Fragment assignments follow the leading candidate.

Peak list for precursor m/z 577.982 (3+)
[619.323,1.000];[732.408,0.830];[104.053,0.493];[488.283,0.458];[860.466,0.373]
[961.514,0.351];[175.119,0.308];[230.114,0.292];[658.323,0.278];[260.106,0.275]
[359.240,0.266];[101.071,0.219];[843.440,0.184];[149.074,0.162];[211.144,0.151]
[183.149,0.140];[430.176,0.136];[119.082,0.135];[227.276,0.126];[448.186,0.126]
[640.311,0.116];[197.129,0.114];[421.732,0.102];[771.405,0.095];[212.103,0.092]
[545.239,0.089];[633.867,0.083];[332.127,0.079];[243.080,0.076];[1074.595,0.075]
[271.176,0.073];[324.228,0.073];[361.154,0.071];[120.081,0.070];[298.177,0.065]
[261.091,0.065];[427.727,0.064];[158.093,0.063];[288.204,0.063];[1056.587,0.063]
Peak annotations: {"Imm-Q": 101.07, "Imm-M": 104.05, "y1-NH3": 158.09, "y1": 175.12, "int. PL-CO": 183.15, "int. PL": 211.14, "int. QT-H2O": 212.10, "int. QT": 230.11, "b2-NH3": 243.08, "b2": 260.11, "int. ME": 261.09, "y2-NH3": 271.18, "y2": 288.20, "int. SPL": 298.18, "int. PLL": 324.23, "int. MEA": 332.13, "y3": 359.24, "b3": 361.15, "y7-H2O²⁺": 421.73, "b4-H2O": 430.18, "b4": 448.19, "y4": 488.28, "b5": 545.24, "y5": 619.32, "y11-H2O²⁺": 633.87, "b6-H2O": 640.31, "b6": 658.32, "y6": 732.41, "b7": 771.41, "y7-NH3": 843.44, "y7": 860.47, "y8": 961.51, "y9-H2O": 1056.59, "y9": 1074.60}
Rank 1: MQTSPLLTQLMEALR, probability 90%
Modified residues: none; Matched intensity: 92%; Backbone bonds with an ion: 13 of 14; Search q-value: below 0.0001; Measured neutral mass: 1730.924 Da; Order not shown by the fragments: M1-Q2

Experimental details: Digestion was done with trypsin. The peptide ions were fragmented by HCD.